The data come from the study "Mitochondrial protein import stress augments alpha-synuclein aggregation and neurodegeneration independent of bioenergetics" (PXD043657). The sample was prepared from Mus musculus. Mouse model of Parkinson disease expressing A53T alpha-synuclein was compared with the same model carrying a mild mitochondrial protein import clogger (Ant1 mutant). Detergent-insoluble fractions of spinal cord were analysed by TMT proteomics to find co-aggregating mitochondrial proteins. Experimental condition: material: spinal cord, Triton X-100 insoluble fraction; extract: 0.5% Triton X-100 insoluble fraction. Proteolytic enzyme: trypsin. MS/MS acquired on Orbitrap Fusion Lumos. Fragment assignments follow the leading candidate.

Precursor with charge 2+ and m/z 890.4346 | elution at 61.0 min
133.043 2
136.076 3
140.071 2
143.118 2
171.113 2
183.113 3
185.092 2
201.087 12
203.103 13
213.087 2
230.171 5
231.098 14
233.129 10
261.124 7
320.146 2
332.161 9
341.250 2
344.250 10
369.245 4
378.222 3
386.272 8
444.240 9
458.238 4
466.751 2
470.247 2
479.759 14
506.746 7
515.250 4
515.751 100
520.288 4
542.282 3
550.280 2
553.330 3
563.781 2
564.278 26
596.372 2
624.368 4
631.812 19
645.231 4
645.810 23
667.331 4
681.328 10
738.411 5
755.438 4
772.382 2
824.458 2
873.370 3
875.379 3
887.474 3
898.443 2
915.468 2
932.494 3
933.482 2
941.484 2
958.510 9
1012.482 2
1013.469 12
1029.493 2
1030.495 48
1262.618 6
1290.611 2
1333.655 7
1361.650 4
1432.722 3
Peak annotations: 320.146 y3 | 386.272 b1 | 755.438 b5 | 915.468 b6 | 1030.495 b7 | 515.751 b7^2+ | 564.278 b8^2+ | 1290.611 b9 | 645.810 b9^2+ | 1361.650 b10 | 681.328 b10^2+ | 201.087 y2-H2O | 553.330 b3-NH3 | 624.368 b4-NH3 | 738.411 b5-NH3 | 898.443 b6-NH3 | 1012.482 b7-H2O | 1013.469 b7-NH3 | 506.746 b7-H2O^2+ | 772.382 b12-H2O^2+ | 887.474 a6 | 1262.618 a9 | 1333.655 a10 | 143.118 internal AV-CO | 171.113 internal AV | 185.092 internal PS | 203.103 internal TE-CO | 213.087 internal DP | 231.098 internal TE | 233.129 internal PY-CO | 261.124 internal PY | 332.161 internal PYA | 645.231 internal PSANC(+57.02)D | 133.043 imm(C(cam)) | 136.076 imm(Y) | 230.171 tag ion
Potential peptides:
#1 (+229.16)-RPSANC(+57.02)DPYAVTEA [near certain]
Precursor mass error: +4.8 ppm
Intensity explained: 75%
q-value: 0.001
Cleavage: one end was not made by the enzyme
Residues whose order the peaks leave open: P2-N5, T12-A14